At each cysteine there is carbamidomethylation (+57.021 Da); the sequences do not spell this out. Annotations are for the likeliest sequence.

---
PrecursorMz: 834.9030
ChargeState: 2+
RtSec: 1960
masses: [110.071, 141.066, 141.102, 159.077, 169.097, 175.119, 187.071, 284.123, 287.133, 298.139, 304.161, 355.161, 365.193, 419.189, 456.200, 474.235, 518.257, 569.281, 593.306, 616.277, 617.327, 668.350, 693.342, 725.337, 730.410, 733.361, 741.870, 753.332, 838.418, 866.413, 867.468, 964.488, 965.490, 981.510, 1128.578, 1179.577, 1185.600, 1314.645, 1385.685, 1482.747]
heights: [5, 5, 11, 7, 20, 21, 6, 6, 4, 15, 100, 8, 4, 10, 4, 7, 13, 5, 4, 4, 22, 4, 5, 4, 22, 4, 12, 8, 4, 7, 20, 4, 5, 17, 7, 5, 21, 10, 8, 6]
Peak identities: 110.071 -> immonium H, 141.102 -> internal-PA-CO, 159.077 -> a2, 169.097 -> internal-PA, 175.119 -> y1, 187.071 -> b2, 284.123 -> b3, 287.133 -> y2-NH3, 298.139 -> internal-EPA, 304.161 -> y2, 355.161 -> b4, 365.193 -> internal-NHL, 419.189 -> y3, 456.200 -> internal-GFNH, 518.257 -> y4, 593.306 -> y10^2, 616.277 -> internal-PAEGFN, 617.327 -> y5, 693.342 -> y12^2, 730.410 -> y6, 733.361 -> y13-NH3^2, 741.870 -> y13^2, 867.468 -> y7, 964.488 -> y8-NH3, 981.510 -> y8, 1128.578 -> y9, 1185.600 -> y10, 1314.645 -> y11, 1385.685 -> y12
Proposed sequence: GEPAEGFNHLVVDER
Probability correct: 0.99
Modified residues: none
Elemental formula: C72H109N21O25
Calculated monoisotopic mass: 1667.7903 Da
Precursor neutral mass: 1667.791 Da
Residues whose order the peaks leave open: G1-E2

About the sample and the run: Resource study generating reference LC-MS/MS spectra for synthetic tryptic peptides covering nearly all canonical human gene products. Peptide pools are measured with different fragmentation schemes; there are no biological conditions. Experimental condition: run type: standard. Acquired with HCD fragmentation. The sample consists of synthetic peptides.